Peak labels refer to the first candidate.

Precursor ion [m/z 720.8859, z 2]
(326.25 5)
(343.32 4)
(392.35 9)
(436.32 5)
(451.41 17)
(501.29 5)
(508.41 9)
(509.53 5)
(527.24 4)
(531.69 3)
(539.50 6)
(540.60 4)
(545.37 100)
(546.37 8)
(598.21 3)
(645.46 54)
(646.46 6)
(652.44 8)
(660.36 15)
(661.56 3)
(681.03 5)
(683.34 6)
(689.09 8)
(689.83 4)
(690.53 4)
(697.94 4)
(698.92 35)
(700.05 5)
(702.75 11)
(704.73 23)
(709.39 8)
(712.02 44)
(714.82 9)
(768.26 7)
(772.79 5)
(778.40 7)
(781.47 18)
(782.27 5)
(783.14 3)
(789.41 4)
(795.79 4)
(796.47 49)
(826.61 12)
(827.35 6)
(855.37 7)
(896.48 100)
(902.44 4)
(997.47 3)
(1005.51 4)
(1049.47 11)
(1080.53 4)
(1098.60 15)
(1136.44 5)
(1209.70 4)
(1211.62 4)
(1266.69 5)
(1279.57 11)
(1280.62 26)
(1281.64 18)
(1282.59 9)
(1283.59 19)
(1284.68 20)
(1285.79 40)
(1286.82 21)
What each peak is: 343.32 (y3); 545.37 (y5); 660.36 (y6); 789.41 (y7); 902.44 (y8); 1049.47 (y9); 392.35 (b1); 652.44 (b3); 781.47 (b4); 896.48 (b5); 997.47 (b6); 1098.60 (b7); 1266.69 (b9); 326.25 (y3-17); 527.24 (y5-18); 1080.53 (b7-18); 712.02 (p-18^2); 546.37 (y5 M+1); 782.27 (b4 M+1)
Top candidate: [TMTpro]-SFLEDTTPAR
Reliability: 99%
Modifications: a TMTpro tag on the N-terminus | Mass error: -0.6 ppm | Matched intensity: 41% | From protein: Rab-like protein 6 (RABL6, Q3YEC7) | Position in protein: 402-411

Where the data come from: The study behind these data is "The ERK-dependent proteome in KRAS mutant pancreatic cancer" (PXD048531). Source organism: Homo sapiens. Conditions of this sample: material: cultured cells; health: pancreatic ductal adenocarcinoma (KRAS mutant); extract: total peptides (global proteome); multiplexed conditions: SCH772984 1 uM vs vehicle (DMSO), 1 h and 24 h; fraction: 16. Protein cleavage by trypsin. How were the spectra acquired? On Orbitrap Fusion Lumos, using CID. Fragment m/z values are accurate only to about 0.5.